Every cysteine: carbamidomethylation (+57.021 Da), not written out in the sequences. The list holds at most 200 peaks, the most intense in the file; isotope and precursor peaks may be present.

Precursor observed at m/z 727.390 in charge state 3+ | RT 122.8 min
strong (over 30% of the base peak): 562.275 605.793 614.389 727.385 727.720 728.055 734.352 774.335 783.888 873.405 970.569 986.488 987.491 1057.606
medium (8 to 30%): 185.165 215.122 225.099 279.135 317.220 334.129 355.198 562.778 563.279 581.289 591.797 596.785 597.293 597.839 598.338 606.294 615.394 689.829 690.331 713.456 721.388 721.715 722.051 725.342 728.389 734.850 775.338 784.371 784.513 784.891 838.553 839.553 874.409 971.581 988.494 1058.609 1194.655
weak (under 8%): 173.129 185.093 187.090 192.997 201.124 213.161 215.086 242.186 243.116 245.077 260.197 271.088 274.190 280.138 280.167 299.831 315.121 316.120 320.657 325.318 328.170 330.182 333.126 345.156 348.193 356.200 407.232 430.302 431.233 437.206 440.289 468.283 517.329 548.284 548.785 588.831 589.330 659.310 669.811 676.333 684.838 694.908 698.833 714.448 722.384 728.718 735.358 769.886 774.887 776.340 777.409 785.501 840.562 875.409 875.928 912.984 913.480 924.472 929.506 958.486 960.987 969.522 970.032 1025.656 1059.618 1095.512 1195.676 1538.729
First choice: unassigned
Precursor neutral mass: 2179.148 Da

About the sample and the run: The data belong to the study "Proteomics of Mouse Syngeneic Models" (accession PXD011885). Source species: Mus musculus. Recorded for this sample: strain: EL4; tumor type: T cell lymphoma; extract: membrane-enriched fraction. The digestion used trypsin. Instrument and fragmentation method: Q Exactive, HCD.